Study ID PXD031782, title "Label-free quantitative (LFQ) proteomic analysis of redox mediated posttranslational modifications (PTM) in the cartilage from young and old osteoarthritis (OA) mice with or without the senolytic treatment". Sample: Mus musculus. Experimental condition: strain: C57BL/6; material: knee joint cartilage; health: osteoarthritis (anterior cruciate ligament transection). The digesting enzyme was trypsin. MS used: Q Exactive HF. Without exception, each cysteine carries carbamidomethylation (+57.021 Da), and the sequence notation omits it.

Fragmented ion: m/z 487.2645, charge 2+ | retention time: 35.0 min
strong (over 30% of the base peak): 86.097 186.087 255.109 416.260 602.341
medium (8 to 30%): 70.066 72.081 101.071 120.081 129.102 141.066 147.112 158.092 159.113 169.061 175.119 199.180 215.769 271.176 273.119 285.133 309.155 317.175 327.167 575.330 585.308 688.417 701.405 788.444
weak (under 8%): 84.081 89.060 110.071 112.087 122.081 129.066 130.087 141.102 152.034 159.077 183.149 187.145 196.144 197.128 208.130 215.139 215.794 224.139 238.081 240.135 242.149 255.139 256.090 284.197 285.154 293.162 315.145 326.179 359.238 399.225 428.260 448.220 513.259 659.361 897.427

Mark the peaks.
175.12,y1
359.24,y3
416.26,y4
602.34,y5
701.41,y6
788.44,y7
186.09,b2
273.12,b3
271.18,y2-NH3
585.31,y5-NH3
293.16,y5-NH3++
169.06,b2-NH3
255.11,b3-H2O
256.09,b3-NH3
158.09,a2
101.07,int GA-CO
129.07,int GA
242.15,int GAL
315.15,int WGA
72.08,immonium V
86.10,immonium L/I
112.09,immonium R-NH3

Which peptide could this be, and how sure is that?
  ANSVWGALR, probability 99%

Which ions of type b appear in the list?
b2 and b3.